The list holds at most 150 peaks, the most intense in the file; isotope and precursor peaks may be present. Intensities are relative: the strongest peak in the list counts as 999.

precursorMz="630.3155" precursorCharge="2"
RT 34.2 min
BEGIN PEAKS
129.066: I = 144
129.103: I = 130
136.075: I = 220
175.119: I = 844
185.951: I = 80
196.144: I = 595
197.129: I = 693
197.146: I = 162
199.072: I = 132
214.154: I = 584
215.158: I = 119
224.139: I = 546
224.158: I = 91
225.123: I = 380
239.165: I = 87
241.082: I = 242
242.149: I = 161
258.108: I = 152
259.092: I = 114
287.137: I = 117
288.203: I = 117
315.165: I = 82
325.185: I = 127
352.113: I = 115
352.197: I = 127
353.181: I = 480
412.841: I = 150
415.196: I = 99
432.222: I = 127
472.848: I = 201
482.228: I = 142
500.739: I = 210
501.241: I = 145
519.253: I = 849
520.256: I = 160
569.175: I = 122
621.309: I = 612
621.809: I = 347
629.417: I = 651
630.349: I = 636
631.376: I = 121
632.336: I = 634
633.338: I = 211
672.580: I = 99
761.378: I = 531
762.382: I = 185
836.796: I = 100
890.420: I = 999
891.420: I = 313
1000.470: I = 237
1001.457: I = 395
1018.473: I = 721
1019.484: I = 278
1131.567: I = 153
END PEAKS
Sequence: QLQEELSQER - 0.99
Formula: C51H86N16O21 | Monoisotopic mass: 1258.6153 Da | Mass error: +0.9 ppm | Intensity explained: 70% | Taxon: Salpingoeca rosetta | Order taken from the database: Q8-E9
Labelled peaks: 175.119 y1; 432.222 y3; 519.253 y4; 632.336 y5; 761.378 y6; 890.420 y7; 1018.473 y8; 1131.567 y9; 242.149 b2; 287.137 y2-NH3; 415.196 y3-NH3; 501.241 y4-H2O; 1000.470 y8-H2O; 1001.457 y8-NH3; 500.739 y8-H2O(2+); 224.139 b2-H2O; 225.123 b2-NH3; 352.197 b3-H2O; 353.181 b3-NH3; 482.228 b4-NH3; 214.154 a2; 621.309 precursor-H2O(2+); 241.082 EE-H2O internal; 258.108 QE internal; 259.092 EE internal; 215.158 a2 13C; 520.256 y4 13C; 621.809 precursor-H2O(2+) 13C; 633.338 y5 13C; 762.382 y6 13C; 891.420 y7 13C; 1019.484 y8 13C

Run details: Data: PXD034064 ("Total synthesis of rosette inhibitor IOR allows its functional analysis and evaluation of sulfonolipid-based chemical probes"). The proteins had been digested by trypsin.